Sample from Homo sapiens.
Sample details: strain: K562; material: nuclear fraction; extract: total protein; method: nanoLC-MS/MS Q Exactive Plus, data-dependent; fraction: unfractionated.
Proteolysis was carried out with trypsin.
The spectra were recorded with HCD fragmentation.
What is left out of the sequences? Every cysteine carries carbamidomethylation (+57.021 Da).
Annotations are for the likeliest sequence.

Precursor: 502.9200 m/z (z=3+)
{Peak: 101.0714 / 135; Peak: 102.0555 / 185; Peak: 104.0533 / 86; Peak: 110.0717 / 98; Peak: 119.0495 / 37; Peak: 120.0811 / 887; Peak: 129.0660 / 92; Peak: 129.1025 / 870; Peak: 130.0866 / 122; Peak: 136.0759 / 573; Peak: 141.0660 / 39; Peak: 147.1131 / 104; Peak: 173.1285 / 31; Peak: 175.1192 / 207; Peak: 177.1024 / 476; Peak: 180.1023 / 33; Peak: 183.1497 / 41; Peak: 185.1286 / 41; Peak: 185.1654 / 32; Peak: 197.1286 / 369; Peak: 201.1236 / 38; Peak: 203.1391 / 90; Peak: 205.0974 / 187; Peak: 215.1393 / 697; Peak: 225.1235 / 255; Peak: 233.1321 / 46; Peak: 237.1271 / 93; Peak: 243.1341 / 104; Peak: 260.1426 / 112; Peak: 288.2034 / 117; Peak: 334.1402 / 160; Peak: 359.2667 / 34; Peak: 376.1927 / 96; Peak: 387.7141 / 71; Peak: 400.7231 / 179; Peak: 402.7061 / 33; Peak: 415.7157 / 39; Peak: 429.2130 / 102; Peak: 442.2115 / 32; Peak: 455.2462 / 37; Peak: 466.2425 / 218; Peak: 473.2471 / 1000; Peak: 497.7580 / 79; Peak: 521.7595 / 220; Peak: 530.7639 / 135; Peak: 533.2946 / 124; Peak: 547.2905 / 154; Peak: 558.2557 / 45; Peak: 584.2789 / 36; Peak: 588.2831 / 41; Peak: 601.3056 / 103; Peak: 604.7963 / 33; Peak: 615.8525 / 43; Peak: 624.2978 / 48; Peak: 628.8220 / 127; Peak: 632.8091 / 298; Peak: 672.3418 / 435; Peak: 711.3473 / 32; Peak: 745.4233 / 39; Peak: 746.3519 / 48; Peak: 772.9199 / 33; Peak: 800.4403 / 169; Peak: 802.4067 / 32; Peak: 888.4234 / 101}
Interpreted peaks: y1 (175.1192) | y3 (376.1927) | y4 (473.2471) | y4(2+) (237.1271) | y5 (601.3056) | y6 (672.3418) | y7 (800.4403) | y7(2+) (400.7231) | y8(2+) (466.2425) | y9(2+) (530.7639) | y11(2+) (632.8091) | b2 (243.1341) | y5-NH3 (584.2789) | y9-H2O(2+) (521.7595) | y11-NH3(2+) (624.2978) | b2-H2O (225.1235) | b4-H2O (429.2130) | b5-H2O (558.2557) | b8-H2O (888.4234) | a1 (102.0555) | a2 (215.1393) | int(GF-CO) (177.1024) | int(GF) (205.0974) | int(MK) (260.1426) | int(GFE) (334.1402) | Q immonium (101.0714) | M immonium (104.0533) | F immonium (120.0811)
ID: ELGFEMKAQPSNR
Probability: 0.99
Mods: none
Formula: C64H103N19O21S
Mass error: +5.6 ppm
Explained intensity: 64%
Bond coverage: 9 of 12
From protein: Nucleolar protein 14 (NOP14, P78316)
Position in protein: 259-271
Neutral mass: 1505.738 Da
Order not fixed by the main ion series: E1-L2, G3-F4, S11-N12